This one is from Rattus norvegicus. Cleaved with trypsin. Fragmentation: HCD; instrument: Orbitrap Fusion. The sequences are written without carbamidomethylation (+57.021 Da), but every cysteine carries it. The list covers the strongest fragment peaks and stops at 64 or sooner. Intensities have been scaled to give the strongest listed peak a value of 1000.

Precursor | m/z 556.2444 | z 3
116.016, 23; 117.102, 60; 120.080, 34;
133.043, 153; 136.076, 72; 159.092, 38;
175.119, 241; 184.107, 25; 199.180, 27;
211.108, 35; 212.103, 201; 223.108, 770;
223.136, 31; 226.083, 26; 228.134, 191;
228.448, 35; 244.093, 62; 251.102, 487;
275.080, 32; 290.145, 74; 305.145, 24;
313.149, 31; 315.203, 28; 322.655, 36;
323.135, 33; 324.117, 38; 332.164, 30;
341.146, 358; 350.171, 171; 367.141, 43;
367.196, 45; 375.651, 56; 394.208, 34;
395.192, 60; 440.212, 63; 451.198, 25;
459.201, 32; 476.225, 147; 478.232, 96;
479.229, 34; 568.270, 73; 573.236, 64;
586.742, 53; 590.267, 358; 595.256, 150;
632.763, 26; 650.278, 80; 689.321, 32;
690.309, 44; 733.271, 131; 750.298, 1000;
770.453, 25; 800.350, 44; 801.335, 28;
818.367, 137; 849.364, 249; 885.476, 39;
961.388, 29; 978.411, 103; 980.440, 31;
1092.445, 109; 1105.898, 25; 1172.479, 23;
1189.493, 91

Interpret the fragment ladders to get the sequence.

The 3+ precursor at m/z 556.2444 corresponds to a neutral mass of 1665.711 Da.

y ladder from the C-terminus, baseline water + proton = 19.018:
y1 175.119: +156.101 = R
y2 290.145: +115.026 = D
y3 476.225: +186.080 = W
y4 590.267: +114.042 = N
y5 750.298: +160.031 = C(+57.02)
y6 849.364: +99.066 = V
y7 978.411: +129.047 = E
y8 1092.445: +114.034 = N
y9 1189.493: +97.048 = P
Going from the last y ion to the whole peptide (MH+): 477.23 = unidentified residues

b ladder (N-terminus first), start = proton (1.007):
b2 251.102: +250.095 = a gap (could be S + Y, in either order)
b3 350.171: +99.069 = V
b4 478.232: +128.061 = Q
b6 689.321: +211.089 = a gap (could be N + P, in either order)
b7 818.367: +129.046 = E

So far the sequence reads (250.095 Da)VQPNEVCNWDR, with masses in place of the unread parts.

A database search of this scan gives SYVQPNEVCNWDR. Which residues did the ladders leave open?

250.095: SY, 250.095 by calculation
Calculated mass 1665.721 Da; observed 1665.711 Da.

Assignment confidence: high, 90%
Peak annotations:
133.04,C(cam) immonium
136.08,Y immonium
159.09,W immonium
175.12,y1+
184.11,internal-PN-CO
212.10,internal-PN
223.11,a2+
226.08,internal-NE-H2O
228.13,internal-VQ
244.09,internal-NE
251.10,b2+
275.08,internal-CN
290.15,y2+
323.14,internal-PNE-H2O
332.16,b3-H2O+
341.15,internal-PNE
350.17,b3+
367.14,y5-NH3++
375.65,y5++
440.21,internal-PNEV
459.20,y3-NH3+
476.23,y3+
478.23,b4+
573.24,y4-NH3+
586.74,y9-NH3++
590.27,y4+
595.26,y9++
650.28,y10-H2O++
689.32,b6+
733.27,y5-NH3+
750.30,y5+
800.35,b7-H2O+
801.34,b7-NH3+
818.37,b7+
849.36,y6+
961.39,y7-NH3+
978.41,y7+
1092.45,y8+
1172.48,y9-NH3+
1189.49,y9+